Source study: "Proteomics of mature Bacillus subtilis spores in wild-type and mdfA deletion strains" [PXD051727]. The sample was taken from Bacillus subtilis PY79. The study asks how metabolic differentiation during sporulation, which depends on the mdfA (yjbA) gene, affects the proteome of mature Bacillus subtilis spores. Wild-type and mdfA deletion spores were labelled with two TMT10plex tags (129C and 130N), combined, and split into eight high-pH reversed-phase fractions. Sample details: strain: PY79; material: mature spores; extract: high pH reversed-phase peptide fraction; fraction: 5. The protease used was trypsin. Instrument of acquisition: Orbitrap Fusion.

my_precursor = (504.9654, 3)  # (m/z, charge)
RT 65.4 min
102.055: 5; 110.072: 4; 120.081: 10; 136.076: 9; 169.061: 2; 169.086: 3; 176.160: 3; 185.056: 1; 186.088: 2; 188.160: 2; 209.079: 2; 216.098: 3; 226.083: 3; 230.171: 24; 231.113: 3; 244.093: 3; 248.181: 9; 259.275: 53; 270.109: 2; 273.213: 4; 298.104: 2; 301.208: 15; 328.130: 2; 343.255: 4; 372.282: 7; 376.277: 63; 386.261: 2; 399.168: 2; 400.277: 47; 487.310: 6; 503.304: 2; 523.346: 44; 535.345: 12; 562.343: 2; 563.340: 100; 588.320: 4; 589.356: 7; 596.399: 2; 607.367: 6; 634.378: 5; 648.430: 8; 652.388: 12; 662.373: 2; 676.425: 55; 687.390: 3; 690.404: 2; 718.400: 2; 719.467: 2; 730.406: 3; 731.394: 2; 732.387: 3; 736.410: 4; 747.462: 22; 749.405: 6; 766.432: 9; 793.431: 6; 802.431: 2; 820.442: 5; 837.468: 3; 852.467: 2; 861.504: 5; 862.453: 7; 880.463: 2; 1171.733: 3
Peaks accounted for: [(102.055, "immonium E"), (120.081, "immonium F"), (136.076, "immonium Y"), (186.088, "internal-AN"), (216.098, "internal-NE-28"), (226.083, "internal-NE-18"), (230.171, "cleaved tag"), (244.093, "internal-NE"), (273.213, "a1"), (301.208, "b1"), (372.282, "a2"), (376.277, "y1"), (400.277, "b2"), (523.346, "y2"), (535.345, "a3"), (563.340, "b3"), (634.378, "y3-18"), (648.430, "a4"), (652.388, "y3"), (676.425, "b4"), (719.467, "a5"), (747.462, "b5"), (749.405, "y4-17"), (766.432, "y4"), (820.442, "y5-17"), (837.468, "y5"), (861.504, "b6")]
Peptide: (+229.16)-AVYLANEFK(+229.16)
Posterior probability: 0.99
Other candidates: none close
PTMs: a TMT 6/10/11-plex tag on the N-terminus and a TMT 6/10/11-plex tag on K9
Calculated mass: 1511.8754 Da
Precursor mass error: -0.7 ppm
Protein match: Phosphoenolpyruvate carboxykinase (ATP) (pckA, P54418)
Residues: 499-507
Order taken from the database: none